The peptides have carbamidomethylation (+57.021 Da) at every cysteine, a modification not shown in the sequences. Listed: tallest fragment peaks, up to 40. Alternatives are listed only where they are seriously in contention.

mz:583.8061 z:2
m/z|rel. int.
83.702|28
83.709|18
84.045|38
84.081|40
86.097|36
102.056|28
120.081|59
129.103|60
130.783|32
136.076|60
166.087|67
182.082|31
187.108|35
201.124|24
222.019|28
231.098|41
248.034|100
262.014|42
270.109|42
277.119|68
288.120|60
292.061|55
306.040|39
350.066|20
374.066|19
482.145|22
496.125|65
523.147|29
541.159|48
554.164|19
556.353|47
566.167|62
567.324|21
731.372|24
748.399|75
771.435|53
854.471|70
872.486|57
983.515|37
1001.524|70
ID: KKIDASQTEF
Match probability: 90%
Calculated monoisotopic mass: 1165.5979 Da; Mass error: -0.2 ppm; Matched intensity: 38%; Bonds covered: 4 of 9; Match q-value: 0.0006
Interpreted peaks:
84.045: Imm-E-18
84.081: Imm-K-17
86.097: Imm-L/I
102.056: Imm-E
120.081: Imm-F
166.087: y1
277.119: y2-18
556.353: b5
771.435: b7
854.471: b8-18
872.486: b8
983.515: b9-18
1001.524: b9

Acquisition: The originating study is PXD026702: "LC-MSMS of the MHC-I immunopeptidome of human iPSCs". Taxon: Homo sapiens. Protease treatment was omitted before the peptides were measured. The peptides were measured on Q Exactive HF.